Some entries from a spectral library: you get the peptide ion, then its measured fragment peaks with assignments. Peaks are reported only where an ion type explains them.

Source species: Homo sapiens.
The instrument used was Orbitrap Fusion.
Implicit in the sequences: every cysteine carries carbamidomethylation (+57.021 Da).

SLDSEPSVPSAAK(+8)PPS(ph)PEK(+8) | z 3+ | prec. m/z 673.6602
137.12;134 [y1-18]
155.13;57 [y1]
173.13;999 [a2]
201.12;302 [b2]
266.15;205 [y2-18]
284.16;89 [y2]
316.15;160 [b3]
332.11;55 [int(DSE)]
381.23;138 [y3]
463.28;83 [int(PSAAK(+8))]
514.21;77 [b5-18]
553.81;197 [y11-98(2+)]
602.81;128 [y11(2+)]
644.35;205 [y6-98]
695.39;132 [y14-98(2+)]
724.32;64 [y6-18]
742.33;321 [y6]
744.38;125 [y14(2+)]
949.47;61 [y8]
1106.63;444 [y11-98]
1204.61;387 [y11]
Match confidence: 99%

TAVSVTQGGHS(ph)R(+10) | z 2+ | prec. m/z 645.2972
145.10;510 [a2]
159.11;134 [int(VS-28)]
173.09;838 [b2]
185.13;130 [y1]
186.09;94 [int(QG)]
187.11;190 [int(VS)]
243.11;105 [int(QGG)]
244.17;240 [a3]
254.15;64 [b3-18]
272.16;210 [b3]
331.20;62 [a4]
341.18;365 [b4-18]
359.19;132 [b4]
367.68;111 [y7-98(2+)]
416.67;65 [y7(2+)]
440.25;81 [b5-18]
448.23;84 [y4-98]
460.73;181 [b10-18(2+)]
505.25;442 [y5-98]
510.27;158 [y10-98(2+)]
596.31;126 [p-98(2+)]
603.23;175 [y5]
633.31;215 [y6-98]
714.26;91 [y6-17]
734.36;999 [y7-98]
832.34;297 [y7]
833.42;256 [y8-98]
920.46;985 [b10-18]
931.40;74 [y8]
938.47;62 [b10]
1018.44;219 [y9]
Match confidence: 99%